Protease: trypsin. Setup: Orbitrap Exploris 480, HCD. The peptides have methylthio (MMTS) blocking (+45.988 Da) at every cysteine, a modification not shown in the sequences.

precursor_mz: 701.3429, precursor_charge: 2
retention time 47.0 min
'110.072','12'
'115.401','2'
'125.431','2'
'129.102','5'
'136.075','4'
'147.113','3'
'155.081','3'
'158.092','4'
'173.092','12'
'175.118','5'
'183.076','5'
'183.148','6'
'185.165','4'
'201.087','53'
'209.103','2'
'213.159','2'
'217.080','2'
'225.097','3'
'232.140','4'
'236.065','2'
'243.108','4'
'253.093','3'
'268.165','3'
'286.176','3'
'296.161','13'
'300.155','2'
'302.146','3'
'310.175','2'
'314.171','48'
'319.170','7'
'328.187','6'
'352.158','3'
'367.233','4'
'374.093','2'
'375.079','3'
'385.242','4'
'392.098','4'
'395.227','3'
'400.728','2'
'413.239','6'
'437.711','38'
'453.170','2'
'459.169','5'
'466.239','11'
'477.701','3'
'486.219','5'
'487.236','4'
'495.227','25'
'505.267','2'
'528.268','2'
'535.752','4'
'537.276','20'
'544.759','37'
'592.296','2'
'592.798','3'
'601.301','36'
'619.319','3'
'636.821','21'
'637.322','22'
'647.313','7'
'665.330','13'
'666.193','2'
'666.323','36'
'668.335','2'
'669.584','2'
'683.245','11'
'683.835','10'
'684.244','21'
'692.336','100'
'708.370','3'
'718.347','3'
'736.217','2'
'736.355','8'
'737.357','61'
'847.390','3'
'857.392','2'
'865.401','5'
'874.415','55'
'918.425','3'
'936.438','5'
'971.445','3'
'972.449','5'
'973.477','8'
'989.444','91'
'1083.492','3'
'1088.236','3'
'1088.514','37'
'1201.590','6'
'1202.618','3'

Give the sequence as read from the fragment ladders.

Given a precursor m/z of 701.3429 and a charge of 2+, the neutral mass equals 1400.671 Da.

y series, reading in from the C-terminus, initial value water plus a proton (19.018):
y1 175.118: +156.100 = R
y2 232.140: +57.022 = G
y3 319.170: +87.030 = S
y4 466.239: +147.069 = F
y5 537.276: +71.037 = A
y6 666.323: +129.047 = E
y7 737.357: +71.034 = A
y8 874.415: +137.058 = H
y9 989.444: +115.029 = D
y10 1088.514: +99.070 = V
y11 1201.590: +113.076 = L/I
Remaining mass between the last y ion and MH+: 200.09 = a gap consistent with A + E

Starting from a proton (1.007), the b series reads from the N-terminus:
b2 201.087: +200.080 = a gap consistent with A + E
b3 314.171: +113.084 = L/I
b4 413.239: +99.068 = V
b5 528.268: +115.029 = D
b6 665.330: +137.062 = H
b7 736.355: +71.025 = A
b8 865.401: +129.046 = E
b9 936.438: +71.037 = A

Combined: [gap 200.080]LVDHAEAFSGR. These steps give only the mass of each gap. Mass does not tell L from I, so L stands for either.

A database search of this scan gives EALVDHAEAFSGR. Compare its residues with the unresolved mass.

Gap 200.080 -> EA (200.080)
Whole peptide: calculated 1400.668 Da, measured 1400.671.

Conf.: 99%
Peak identities:
ion	m/z
p-H2O^2	692.336
y9	989.444
y7	737.357
y8	874.415
b2	201.087
b3	314.171
y8^2	437.711
y10	1088.514
y10^2	544.759
y11^2	601.301
y6	666.323
y9^2	495.227
y12^2 iso1	637.322
y12^2	636.821
y5	537.276
b6	665.330
b3-H2O	296.161
H immonium	110.072
a2	173.092
y4	466.239
b7	736.355
y3	319.170
b6-H2O	647.313
b4	413.239
internal LVD	328.187
y11	1201.590
b2-H2O	183.076
b9	936.438
y1	175.118
y9-H2O^2	486.219
b8	865.401
y10-H2O^2	535.752
a4	385.242
y2	232.140
y1-NH3	158.092
internal LV-CO	185.165
b9-H2O	918.425
b4-H2O	395.227
a7	708.370
y9-H2O	971.445
y3-NH3	302.146
internal DH	253.093
b7-H2O	718.347
internal DH-CO	225.097
a3	286.176
b8-H2O	847.390
internal VDH	352.158
b5	528.268
y11-H2O^2	592.296
internal HA	209.103
internal LV	213.159
y8-NH3	857.392
internal DHAE	453.170